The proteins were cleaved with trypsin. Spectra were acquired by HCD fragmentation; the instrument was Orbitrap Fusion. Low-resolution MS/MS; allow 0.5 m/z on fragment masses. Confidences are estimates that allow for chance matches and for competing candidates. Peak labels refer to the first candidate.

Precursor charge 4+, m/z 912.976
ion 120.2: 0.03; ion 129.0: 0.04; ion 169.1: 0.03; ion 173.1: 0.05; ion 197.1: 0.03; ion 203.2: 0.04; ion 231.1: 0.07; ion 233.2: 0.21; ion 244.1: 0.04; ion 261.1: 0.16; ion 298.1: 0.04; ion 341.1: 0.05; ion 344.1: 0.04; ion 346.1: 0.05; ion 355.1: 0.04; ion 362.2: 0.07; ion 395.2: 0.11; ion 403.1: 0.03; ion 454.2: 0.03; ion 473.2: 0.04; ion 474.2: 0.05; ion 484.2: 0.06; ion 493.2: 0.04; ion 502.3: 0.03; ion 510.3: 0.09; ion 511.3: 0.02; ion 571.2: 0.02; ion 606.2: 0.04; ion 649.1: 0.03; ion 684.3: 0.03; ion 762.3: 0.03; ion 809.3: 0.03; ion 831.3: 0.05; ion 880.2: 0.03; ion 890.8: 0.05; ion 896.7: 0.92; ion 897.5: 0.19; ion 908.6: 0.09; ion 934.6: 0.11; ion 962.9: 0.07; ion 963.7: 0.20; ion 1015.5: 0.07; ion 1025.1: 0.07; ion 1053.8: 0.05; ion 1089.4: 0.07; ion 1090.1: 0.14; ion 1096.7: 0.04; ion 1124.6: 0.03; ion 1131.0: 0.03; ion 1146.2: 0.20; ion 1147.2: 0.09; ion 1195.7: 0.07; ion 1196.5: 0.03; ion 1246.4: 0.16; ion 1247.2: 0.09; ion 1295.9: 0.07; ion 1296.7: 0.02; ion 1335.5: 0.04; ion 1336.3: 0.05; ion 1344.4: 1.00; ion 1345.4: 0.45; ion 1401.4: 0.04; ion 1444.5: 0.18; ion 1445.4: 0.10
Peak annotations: {"395.2": "y3", "510.3": "y4", "809.3": "y7", "1025.1": "y18++", "1146.2": "y20++", "1195.7": "y21++", "1246.4": "y22++", "1295.9": "y23++", "1344.4": "y24++", "896.7": "y24+++", "1444.5": "y26++", "963.7": "y26+++", "261.1": "b2", "362.2": "b3", "606.2": "b5", "762.3": "b7", "493.2": "y4-NH3", "344.1": "b3-H2O", "233.2": "a2", "934.6": "y25+++ or a9", "908.6": "precursor-H2O++++", "120.2": "imm F", "511.3": "y4 isotope"}
Putative IDs:
* IFTEDGVSIPVTVIEVEANRVTQVKDLAN(+0.98)DGYR	probable, 85%
* IFTEDGVSIPVTVIEVEAN(+0.98)RVTQVKDLANDGYR	unlikely, 5%
Same sequence; the site is what is uncertain.
Modifications: deamidation on N29 | Calculated mass: 3647.8683 Da | Intensity explained: 61% | Cleavages seen: 13 of 32 | Observed mass: 3647.875 Da